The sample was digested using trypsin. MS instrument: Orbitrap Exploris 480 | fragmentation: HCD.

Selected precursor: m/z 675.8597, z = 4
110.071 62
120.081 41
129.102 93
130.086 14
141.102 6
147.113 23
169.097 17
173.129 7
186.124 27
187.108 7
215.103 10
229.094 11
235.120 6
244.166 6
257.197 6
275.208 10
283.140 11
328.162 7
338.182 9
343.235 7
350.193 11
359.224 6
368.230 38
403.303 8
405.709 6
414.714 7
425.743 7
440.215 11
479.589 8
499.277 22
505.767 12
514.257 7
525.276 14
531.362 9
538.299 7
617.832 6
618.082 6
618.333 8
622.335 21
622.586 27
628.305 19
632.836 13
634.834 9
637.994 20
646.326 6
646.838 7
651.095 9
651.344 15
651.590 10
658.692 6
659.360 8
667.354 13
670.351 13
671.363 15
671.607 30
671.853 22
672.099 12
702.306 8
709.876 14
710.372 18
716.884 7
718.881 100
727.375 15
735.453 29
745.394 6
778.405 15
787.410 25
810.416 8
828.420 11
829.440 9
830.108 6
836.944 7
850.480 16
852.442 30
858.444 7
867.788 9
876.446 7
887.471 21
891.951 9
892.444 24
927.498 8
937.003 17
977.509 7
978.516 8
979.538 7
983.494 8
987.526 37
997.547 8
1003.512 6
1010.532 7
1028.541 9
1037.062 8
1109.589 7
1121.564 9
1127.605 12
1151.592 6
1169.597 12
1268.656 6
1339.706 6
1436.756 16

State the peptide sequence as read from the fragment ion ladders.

Precursor (4+) at m/z 675.8597: neutral mass 2699.410 Da.

y series, read from the C-terminus, starting from water plus a proton (19.018):
y1 147.113: +128.095 = K
y2 275.208: +128.095 = K
y3 403.303: +128.095 = K
y4 531.362: +128.059 = Q
y6 735.453: +204.091 = a mass that would fit F + G
y7 850.480: +115.027 = D
y8 997.547: +147.067 = F
y10 1169.597: +172.050 = a mass that would fit D + G
y11 1268.656: +99.059 = V
y12 1339.706: +71.050 = A
y13 1436.756: +97.050 = P
Spacing between the final y ion and MH+: 1263.66 = an unread stretch

Here is the b series, read from the N-terminus and starting from a proton (1.007):
b2 215.103: +214.096 = a mass that would fit D + V
b 514.257: +299.154 = a mass that would fit L/I + W
b 628.305: +114.048 = N
b 727.375: +99.070 = V
b 828.420: +101.045 = T
b 927.498: +99.078 = V
b 1028.541: +101.043 = T
b 1127.605: +99.064 = V

Across the two ladders, b 1127.605 to the complement of y 1436.756: 137.06 = H

From these steps alone: <214.096><299.154>NVTVTVHPAV<172.050>FD<204.091>QKKK.

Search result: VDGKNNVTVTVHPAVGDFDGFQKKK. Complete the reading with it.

214.096: VD, 214.095 by calculation
299.154: GKN, 299.159 by calculation
172.050: GD, 172.048 by calculation
204.091: GF, 204.090 by calculation
Its calculated mass is 2699.403 Da, and the precursor gives 2699.410.

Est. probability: 99%
Ion assignments: 147.113 [y(1)] | 275.208 [y(2)] | 403.303 [y(3)] | 531.362 [y(4)] | 735.453 [y(6)] | 368.230 [y(6)(2+)] | 850.480 [y(7)] | 425.743 [y(7)(2+)] | 997.547 [y(8)] | 499.277 [y(8)(2+)] | 1169.597 [y(10)] | 1268.656 [y(11)] | 634.834 [y(11)(2+)] | 1339.706 [y(12)] | 670.351 [y(12)(2+)] | 1436.756 [y(13)] | 718.881 [y(13)(2+)] | 479.589 [y(13)(3+)] | 787.410 [y(14)(2+)] | 525.276 [y(14)(3+)] | 836.944 [y(15)(2+)] | 887.471 [y(16)(2+)] | 937.003 [y(17)(2+)] | 987.526 [y(18)(2+)] | 658.692 [y(18)(3+)] | 1037.062 [y(19)(2+)] | 829.440 [y(23)(3+)] | 622.335 [y(23)(4+)] | 867.788 [y(24)(3+)] | 651.095 [y(24)(4+)] | 215.103 [b(2)] | 514.257 [b(5)] | 628.305 [b(6)] | 727.375 [b(7)] | 828.420 [b(8)] | 414.714 [b(8)(2+)] | 927.498 [b(9)] | 1028.541 [b(10)] | 1127.605 [b(11)] | 632.836 [b(12)(2+)] | 716.884 [b(14)(2+)] | 852.442 [b(17)(2+)] | 983.494 [b(19)(2+)] | 129.102 [y(1)-H2O] | 130.086 [y(1)-NH3] | 257.197 [y(2)-H2O] | 979.538 [y(8)-H2O] | 1151.592 [y(10)-H2O] | 709.876 [y(13)-H2O(2+)] | 710.372 [y(13)-NH3(2+)] | 778.405 [y(14)-H2O(2+)] | 978.516 [y(18)-H2O(2+)] | 810.416 [b(8)-H2O] | 405.709 [b(8)-H2O(2+)] | 1010.532 [b(10)-H2O] | 505.767 [b(10)-H2O(2+)] | 1109.589 [b(11)-H2O] | 187.108 [a(2)] | 671.363 [precursor-H2O(4+)] | 671.607 [precursor-NH3(4+)] | 141.102 [int. PA-CO] | 169.097 [int. PA] | 186.124 [int. GK] | 229.094 [int. NN] | 235.120 [int. HP] | 328.162 [int. NNV] | 338.182 [int. TVH] | 440.215 [int. PAVGD] | 110.071 [Imm-H] | 120.081 [Imm-F] | 622.586 [y(23)(4+) M+1] | 651.344 [y(24)(4+) M+1] | 651.590 [y(24)(4+) M+2] | 671.853 [precursor-NH3(4+) M+1] | 672.099 [precursor-NH3(4+) M+2]